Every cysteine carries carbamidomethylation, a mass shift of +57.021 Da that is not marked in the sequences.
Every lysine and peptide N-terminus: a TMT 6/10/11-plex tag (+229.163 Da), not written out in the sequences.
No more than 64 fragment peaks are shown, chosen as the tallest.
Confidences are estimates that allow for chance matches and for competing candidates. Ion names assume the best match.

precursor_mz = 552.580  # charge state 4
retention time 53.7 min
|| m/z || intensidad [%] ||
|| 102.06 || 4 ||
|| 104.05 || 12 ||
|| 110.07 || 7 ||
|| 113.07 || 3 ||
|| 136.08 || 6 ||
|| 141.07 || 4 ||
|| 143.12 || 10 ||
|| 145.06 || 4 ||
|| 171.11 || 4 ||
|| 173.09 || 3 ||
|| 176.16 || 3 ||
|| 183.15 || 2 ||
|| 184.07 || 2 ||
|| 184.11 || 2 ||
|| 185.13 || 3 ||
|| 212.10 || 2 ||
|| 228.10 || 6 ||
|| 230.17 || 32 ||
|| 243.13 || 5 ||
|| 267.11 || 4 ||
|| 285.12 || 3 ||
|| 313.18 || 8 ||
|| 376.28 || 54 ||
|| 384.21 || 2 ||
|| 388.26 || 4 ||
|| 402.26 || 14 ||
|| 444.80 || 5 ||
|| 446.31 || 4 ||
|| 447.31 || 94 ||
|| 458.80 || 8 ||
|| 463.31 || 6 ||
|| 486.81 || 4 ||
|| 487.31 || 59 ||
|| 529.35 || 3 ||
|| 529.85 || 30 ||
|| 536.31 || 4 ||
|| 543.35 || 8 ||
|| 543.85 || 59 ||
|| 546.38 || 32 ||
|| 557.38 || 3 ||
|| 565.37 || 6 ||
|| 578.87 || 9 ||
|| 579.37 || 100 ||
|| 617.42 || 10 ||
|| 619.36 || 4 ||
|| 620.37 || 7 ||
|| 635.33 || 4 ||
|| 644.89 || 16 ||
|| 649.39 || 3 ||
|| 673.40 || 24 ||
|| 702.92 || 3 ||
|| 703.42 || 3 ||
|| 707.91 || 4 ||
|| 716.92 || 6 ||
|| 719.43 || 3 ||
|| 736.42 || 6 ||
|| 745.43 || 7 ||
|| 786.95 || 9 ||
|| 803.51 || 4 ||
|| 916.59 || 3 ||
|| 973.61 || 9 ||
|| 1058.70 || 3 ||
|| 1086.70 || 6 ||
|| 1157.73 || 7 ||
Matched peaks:
376.28 y1+ +K
447.31 y2+ +A
546.38 y3+ +V
617.42 y4+ +A
803.51 b3+ +KSE
402.26 b3++
916.59 b4+ +I
458.80 b4++
973.61 b5+ +G
487.31 b5++
1086.70 b6+ +I
543.85 b6++
1157.73 b7+ +A
579.37 b7++
644.89 b8++ +M
673.40 b9++ +G
716.92 b10++ +S
745.43 b11++ +G
529.35 y3-NH3+
707.91 b10-H2O++
736.42 b11-H2O++
786.95 b12-H2O++
1058.70 a6+
143.12 int. IG-CO
145.06 int. GS
171.11 int. IG
173.09 int. TA
185.13 int. IA
243.13 int. EI
102.06 imm(E)
104.05 imm(M)
230.17 whole tag
Hits:
  KSEIGIAMGSGTAVAK - good, 90%
Mods: only the fixed ones
Molecular formula: C88[13C]12H174N21[15N]3O28S
Theoretical neutral mass: 2206.2964 Da
Intensity explained: 79%
Species: Mus musculus
Order not shown by the fragments: K1-E3

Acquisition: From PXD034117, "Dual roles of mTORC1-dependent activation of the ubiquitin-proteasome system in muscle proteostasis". Species sampled: Mus musculus. Sample conditions: material: skeletal muscle. Enzyme: trypsin. Mass spectrometer used: Q Exactive HF.